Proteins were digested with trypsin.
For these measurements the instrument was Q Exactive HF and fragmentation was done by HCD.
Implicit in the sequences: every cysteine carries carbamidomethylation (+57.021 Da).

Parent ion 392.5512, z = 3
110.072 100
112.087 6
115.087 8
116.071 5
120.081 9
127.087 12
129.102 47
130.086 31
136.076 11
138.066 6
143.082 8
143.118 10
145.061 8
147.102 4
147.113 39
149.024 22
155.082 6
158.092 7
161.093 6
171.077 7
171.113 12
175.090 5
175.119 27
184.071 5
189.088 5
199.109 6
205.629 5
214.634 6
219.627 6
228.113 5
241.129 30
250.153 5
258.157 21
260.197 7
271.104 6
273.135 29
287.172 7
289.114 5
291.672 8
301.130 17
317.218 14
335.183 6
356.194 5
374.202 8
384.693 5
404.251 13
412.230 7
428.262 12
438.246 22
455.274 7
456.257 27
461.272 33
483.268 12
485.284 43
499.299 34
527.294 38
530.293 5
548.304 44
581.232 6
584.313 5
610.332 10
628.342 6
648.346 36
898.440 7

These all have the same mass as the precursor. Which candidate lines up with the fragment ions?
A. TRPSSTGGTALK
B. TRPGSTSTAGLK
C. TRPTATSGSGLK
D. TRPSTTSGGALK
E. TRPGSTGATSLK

The peptide is TRPTATSGSGLK (C). How many b and y ions does each candidate match? 3 for A, 5 for B, 10 for C, 3 for D and 4 for E.

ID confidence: firm
Peak labels:
- 112.087: immonium R-NH3
- 129.102: y1-H2O
- 130.086: y1-NH3
- 147.113: y1
- 219.627: b4-H2O++
- 241.129: b2-NH3
- 258.157: b2
- 260.197: y2
- 289.114: internal SGSG
- 317.218: y3
- 404.251: y4
- 428.262: a4
- 438.246: b4-H2O
- 456.257: b4
- 461.272: y5
- 499.299: a5
- 527.294: b5
- 530.293: y6-H2O
- 548.304: y6
- 610.332: b6-H2O
- 628.342: b6
- 898.440: b10-H2O